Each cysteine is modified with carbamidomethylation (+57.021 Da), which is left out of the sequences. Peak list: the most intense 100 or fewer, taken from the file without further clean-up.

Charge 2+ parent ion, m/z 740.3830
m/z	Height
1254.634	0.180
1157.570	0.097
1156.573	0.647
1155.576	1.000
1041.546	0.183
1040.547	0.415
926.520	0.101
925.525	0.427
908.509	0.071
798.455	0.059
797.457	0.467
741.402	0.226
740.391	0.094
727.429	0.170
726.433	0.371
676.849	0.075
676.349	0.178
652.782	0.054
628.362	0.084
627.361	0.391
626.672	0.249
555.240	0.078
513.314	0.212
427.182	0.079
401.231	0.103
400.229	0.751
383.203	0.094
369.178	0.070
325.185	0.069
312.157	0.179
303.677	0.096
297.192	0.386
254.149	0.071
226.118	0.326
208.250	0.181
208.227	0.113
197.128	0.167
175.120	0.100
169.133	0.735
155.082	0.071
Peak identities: y1 +R 175.120; y3 +PQ 400.229; y4 +L 513.314; y5 +N 627.361; y6 +V 726.433; y7 +A 797.457; y8 +Q 925.525; y9 +D 1040.547; y10 +D 1155.576; y11 +V 1254.634; y12++ +P 676.349; b3 +AGP 226.118; b4 +V 325.185; b6 +DD 555.240; y3-NH3 383.203; y8-NH3 908.509; a4 297.192; int GP 155.082; int PV-CO 169.133; int PV 197.128; int GPV 254.149; int PVD 312.157; int GPVD 369.178; int PVDD 427.182; y3 isotope 401.231; y5 isotope 628.362; y12++ isotope 676.849; y7 isotope 798.455; y8 isotope 926.520; y9 isotope 1041.546; y10 isotope 1156.573; y10 2nd isotope 1157.570
Suggested sequence: AGPVDDQAVNLPQR
ID confidence: confident
Modifications: none | Formula: C62H102N20O22 | Explained intensity: 87% | Bonds covered: 11 of 13 | Observed mass: 1478.751 Da | Order not fixed by the main ion series: A1-G2, P12-Q13

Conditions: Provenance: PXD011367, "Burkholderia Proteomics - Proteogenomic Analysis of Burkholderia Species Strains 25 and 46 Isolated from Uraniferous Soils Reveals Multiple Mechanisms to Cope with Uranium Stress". The analysed material came from Burkholderia sp. H5.7(2011). Recorded for this sample: strain: SRS-46; genome: SAMN08567954; material: cells; treatment: uranyl nitrate; dose: 1000 µM uranium; time: 1 day; medium: 4 M medium with 0.04% yeast extract. Digestion was done with trypsin. Recorded on Q Exactive.